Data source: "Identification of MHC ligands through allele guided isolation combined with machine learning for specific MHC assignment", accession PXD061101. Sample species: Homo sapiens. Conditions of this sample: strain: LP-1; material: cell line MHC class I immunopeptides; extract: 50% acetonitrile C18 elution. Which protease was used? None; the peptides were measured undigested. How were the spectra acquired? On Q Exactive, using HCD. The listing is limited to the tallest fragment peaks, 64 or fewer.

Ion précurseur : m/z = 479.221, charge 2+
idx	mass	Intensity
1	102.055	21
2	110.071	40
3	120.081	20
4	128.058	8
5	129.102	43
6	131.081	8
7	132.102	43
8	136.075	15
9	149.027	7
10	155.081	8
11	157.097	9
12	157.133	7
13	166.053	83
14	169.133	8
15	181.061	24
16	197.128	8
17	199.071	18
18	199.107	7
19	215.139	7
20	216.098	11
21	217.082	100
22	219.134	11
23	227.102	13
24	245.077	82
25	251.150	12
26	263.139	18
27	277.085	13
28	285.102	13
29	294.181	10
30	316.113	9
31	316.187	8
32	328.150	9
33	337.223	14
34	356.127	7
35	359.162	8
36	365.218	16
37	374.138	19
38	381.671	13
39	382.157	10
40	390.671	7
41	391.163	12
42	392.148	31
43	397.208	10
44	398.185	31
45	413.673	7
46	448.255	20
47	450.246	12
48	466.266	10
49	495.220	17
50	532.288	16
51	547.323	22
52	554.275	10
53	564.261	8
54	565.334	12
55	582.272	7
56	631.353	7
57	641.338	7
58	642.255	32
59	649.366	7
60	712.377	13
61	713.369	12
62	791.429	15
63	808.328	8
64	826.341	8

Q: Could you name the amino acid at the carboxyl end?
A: The residue is leucine or isoleucine (L/I).

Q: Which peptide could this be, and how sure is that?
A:
1. DELHM(ox)PSL: 99%

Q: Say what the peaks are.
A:
ion	m/z
Imm-E	102.055
Imm-H	110.071
y1	132.102
a2	217.082
y2	219.134
b2	245.077
y3	316.187
internal-HM(ox)P	382.157
internal-LHM(ox)	398.185
b7^2+	413.673
b4	495.220
y5-H2O	582.272
b5	642.255
y6-CH4SO	649.366
y6	713.369
b7-H2O	808.328
b7	826.341

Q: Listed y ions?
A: y1, y2, y3 and y6.